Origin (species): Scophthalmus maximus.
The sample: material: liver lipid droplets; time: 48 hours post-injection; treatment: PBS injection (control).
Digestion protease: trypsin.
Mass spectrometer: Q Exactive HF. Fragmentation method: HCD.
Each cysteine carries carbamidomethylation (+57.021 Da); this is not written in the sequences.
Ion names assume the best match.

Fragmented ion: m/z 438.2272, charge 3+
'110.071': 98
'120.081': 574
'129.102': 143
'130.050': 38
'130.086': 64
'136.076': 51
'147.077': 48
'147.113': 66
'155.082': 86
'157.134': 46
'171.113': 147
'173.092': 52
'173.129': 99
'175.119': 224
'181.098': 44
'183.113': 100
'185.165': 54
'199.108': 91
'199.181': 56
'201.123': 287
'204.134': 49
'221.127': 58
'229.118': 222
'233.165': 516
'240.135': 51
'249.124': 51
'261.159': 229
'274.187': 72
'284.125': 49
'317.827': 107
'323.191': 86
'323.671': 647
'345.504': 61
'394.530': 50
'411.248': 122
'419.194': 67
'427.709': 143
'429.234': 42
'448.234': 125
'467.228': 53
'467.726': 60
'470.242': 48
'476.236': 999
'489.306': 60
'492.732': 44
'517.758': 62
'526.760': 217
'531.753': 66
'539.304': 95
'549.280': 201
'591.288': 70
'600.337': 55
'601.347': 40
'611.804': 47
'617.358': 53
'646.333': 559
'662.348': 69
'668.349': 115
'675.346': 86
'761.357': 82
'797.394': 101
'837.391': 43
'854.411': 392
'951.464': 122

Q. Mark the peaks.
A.
ion	m/z
y1 +R	175.119
y2 +V	274.187
y3 +H	411.248
y4 +Q	539.304
y5 +E	668.349
y6 +E	797.394
y7 +G	854.411
y7²⁺	427.709
y8 +P	951.464
y8²⁺	476.236
y8³⁺	317.827
y9²⁺ +T	526.760
b2 +LF	261.159
y7-NH3	837.391
y7-NH3²⁺	419.194
y8-H2O²⁺	467.228
y8-NH3²⁺	467.726
y9-H2O²⁺	517.758
y10-H2O²⁺	591.288
a2	233.165
internal PG	155.082
internal TP-CO	171.113
internal TP-H2O	181.098
internal TP	199.108
internal FT-CO	221.127
internal FT	249.124
internal PGE	284.125
immonium H	110.071
immonium F	120.081

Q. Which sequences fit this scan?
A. LFTPGEEQHVR
Estimated confidence: 99%
Probably co-isolated: IDPTLCR, 2+, precursor 437.73. Ions: b2 229.118, y3 448.234, y4 549.280, y5 646.333, y6 761.357